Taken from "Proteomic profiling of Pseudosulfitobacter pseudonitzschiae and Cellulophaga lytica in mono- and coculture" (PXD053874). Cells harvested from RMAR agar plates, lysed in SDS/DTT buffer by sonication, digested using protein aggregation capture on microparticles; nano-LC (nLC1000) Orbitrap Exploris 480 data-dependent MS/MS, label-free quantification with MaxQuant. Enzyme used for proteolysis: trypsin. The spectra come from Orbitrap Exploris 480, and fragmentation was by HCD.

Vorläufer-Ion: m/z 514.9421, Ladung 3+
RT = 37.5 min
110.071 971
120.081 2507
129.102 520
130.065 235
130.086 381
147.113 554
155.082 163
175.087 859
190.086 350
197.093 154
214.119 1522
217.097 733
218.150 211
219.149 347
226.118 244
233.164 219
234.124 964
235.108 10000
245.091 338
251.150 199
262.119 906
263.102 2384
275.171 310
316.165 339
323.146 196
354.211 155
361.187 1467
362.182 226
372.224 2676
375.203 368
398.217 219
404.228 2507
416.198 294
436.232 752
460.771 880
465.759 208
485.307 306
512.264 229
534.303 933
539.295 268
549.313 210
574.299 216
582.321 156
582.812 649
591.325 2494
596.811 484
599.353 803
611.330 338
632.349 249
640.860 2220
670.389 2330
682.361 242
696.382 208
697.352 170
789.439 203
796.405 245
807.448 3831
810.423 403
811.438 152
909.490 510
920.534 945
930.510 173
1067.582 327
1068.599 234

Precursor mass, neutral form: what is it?
A neutral mass of 1541.804 Da follows from (m/z − 1.00728) × 3.

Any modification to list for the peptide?
No modifications to list.

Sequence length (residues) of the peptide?
Peptide length = 14 residues.

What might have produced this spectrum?
DFVNFIHANLPGAK - very strong, 99%

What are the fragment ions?
| m/z | ion |
|---|---|
| 235.108 | a2+ |
| 807.448 | y8+ |
| 372.224 | y4+ |
| 120.081 | Imm-F |
| 404.228 | y8++ |
| 591.325 | y11++ |
| 263.102 | b2+ |
| 670.389 | y7+ |
| 640.860 | y12++ |
| 214.119 | int. VN |
| 361.187 | int. FVN |
| 110.071 | Imm-H |
| 234.124 | int. NF-CO |
| 920.534 | y9+ |
| 534.303 | y10++ |
| 262.119 | int. NF |
| 460.771 | y9++ |
| 599.353 | y6+ |
| 436.232 | int. IHAN |
| 582.812 | y11-NH3++ |
| 147.113 | y1+ |
| 129.102 | y1-H2O+ |
| 130.086 | y1-NH3+ |
| 375.203 | int. NFI |
| 245.091 | b2-H2O+ |
| 275.171 | y3+ |
| 485.307 | y5+ |
| 632.349 | y12-NH3++ |
| 226.118 | int. PGA |
| 512.264 | int. NFIH |
| 398.217 | int. FIH |
| 218.150 | y2+ |
| 251.150 | int. IH |
| 323.146 | int. HAN |
| 155.082 | int. PG |
| 582.321 | y6-NH3+ |
| 354.211 | y4-H2O+ |

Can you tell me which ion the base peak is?
For m/z 235.108, the assignment is a2+: the first 2 residues (DF), charge 1+, minus CO.

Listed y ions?
y1, y2, y3, y4, y5, y6, y7, y8, y9, y10, y11 and y12.

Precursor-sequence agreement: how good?
Theory gives m/z 514.9403; the error is then +3.5 ppm.